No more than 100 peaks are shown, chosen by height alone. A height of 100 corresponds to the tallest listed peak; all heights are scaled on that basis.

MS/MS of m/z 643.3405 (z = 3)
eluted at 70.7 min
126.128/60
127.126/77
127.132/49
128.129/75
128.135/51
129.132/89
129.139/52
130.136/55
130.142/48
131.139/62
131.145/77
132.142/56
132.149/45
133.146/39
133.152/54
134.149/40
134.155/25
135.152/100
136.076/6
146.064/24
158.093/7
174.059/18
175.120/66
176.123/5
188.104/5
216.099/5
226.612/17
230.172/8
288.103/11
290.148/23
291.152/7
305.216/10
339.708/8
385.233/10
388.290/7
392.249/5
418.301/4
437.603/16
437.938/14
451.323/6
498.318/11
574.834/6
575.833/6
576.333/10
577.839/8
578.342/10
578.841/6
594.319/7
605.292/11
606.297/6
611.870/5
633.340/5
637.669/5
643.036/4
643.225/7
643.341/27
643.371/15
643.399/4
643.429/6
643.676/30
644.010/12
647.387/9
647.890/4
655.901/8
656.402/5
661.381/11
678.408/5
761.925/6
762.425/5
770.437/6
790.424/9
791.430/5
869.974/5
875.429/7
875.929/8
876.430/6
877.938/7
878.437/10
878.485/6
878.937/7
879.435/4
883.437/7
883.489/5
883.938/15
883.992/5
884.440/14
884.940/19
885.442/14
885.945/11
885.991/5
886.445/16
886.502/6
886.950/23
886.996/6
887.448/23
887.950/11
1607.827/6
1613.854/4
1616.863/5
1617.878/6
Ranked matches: {"[+42.0106]-MNTNDAK[+304.2071]EYLARR": 0.99}
Modified residues: acetylation on the N-terminus and a TMTpro tag on K7; Theoretical neutral mass: 1926.9906 Da; Error: +4.7 ppm; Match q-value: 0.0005; From protein: Adenylate kinase isoenzyme 5 (Ak5, Q920P5); Order not shown by the fragments: N4-D5, A6-E8, Y9-R12
Identified fragments: 126.128 reporter, 127.126 reporter, 127.132 reporter, 128.129 reporter, 128.135 reporter, 129.132 reporter, 129.139 reporter, 130.136 reporter, 130.142 reporter, 131.139 reporter, 131.145 reporter, 132.142 reporter, 132.149 reporter, 133.146 reporter, 133.152 reporter, 134.149 reporter, 134.155 reporter, 135.152 reporter, 136.076 immonium Y, 146.064 a1, 158.093 y1-NH3, 174.059 b1, 175.120 y1, 176.123 y1 isotope, 288.103 b2, 305.216 whole tag, 339.708 y5^2+, 385.233 y3-NH3, 498.318 y4-NH3, 611.870 y7-NH3^2+, 637.669 parent-NH3^3+, 643.341 parent^3+, 647.387 y8-NH3^2+, 647.890 y8-NH3^2+ isotope, 655.901 y8^2+, 656.402 y8^2+ isotope, 661.381 y5-NH3, 678.408 y5, 761.925 y10-NH3^2+, 762.425 y10-NH3^2+ isotope, 770.437 y10^2+, 790.424 y6-NH3, 791.430 y6-NH3 isotope

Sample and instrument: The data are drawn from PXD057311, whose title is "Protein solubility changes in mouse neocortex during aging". The sample was sourced from Mus musculus. Sample details: run type: fraction series; material: neocortex; fraction: basic pH fraction 64. The peptides result from digestion with trypsin. Spectra from Orbitrap Exploris 480, fragmentation method HCD.